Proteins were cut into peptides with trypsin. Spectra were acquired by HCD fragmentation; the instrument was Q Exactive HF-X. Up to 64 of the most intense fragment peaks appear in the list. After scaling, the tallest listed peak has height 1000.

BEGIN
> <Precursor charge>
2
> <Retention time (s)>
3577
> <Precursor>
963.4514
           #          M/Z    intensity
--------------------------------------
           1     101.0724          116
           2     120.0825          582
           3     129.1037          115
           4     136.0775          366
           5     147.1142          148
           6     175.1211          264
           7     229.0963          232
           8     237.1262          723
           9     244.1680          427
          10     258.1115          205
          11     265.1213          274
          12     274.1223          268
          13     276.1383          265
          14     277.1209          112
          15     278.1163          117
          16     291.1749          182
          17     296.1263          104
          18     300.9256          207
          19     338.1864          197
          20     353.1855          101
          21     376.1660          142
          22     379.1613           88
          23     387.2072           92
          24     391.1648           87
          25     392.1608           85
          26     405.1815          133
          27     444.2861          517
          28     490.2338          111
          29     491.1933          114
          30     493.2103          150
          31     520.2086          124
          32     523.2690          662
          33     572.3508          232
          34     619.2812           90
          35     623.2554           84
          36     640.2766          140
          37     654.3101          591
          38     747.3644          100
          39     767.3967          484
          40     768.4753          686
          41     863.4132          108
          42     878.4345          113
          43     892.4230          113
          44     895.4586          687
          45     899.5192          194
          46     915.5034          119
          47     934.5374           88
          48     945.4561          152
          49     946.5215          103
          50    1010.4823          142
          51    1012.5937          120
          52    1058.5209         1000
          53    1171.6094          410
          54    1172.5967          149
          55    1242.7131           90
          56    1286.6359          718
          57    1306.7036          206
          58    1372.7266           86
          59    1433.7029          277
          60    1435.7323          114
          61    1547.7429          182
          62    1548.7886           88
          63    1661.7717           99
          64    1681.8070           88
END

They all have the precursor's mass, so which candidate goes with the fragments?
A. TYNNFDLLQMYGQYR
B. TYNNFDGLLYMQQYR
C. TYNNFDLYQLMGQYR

TYNNFDLYQLMGQYR (C). Totals of matched b and y ions: 13 for A, 11 for B and 15 for C.

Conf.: 0.90
Matched peaks: 1058.5209 y8, 237.1262 a2, 1286.6359 y10, 895.4586 y7, 523.2690 y4, 654.3101 y5, 120.0825 imm(F), 767.3967 y6, 1171.6094 y9, 136.0775 imm(Y), 1433.7029 y11, 265.1213 b2, 175.1211 y1, 229.0963 internal NN, 338.1864 y2, 1547.7429 y12, 493.2103 b4, 376.1660 internal NNF, 640.2766 b5, 278.1163 internal YN, 101.0724 imm(Q), 491.1933 internal NNFD, 878.4345 y7-17, 379.1613 b3, 392.1608 internal YNN, 623.2554 b5-17
Likely interfering peptide: VDFQEFMIM[Oxidation]PVGAPTVK (2+, m/z 963.00): 147.1142 y1, 444.2861 y4, 490.2338 b4, 572.3508 y6, 619.2812 b5, 768.4753 y8, 915.5034 y9, 1010.4823 b8, 1306.7036 y12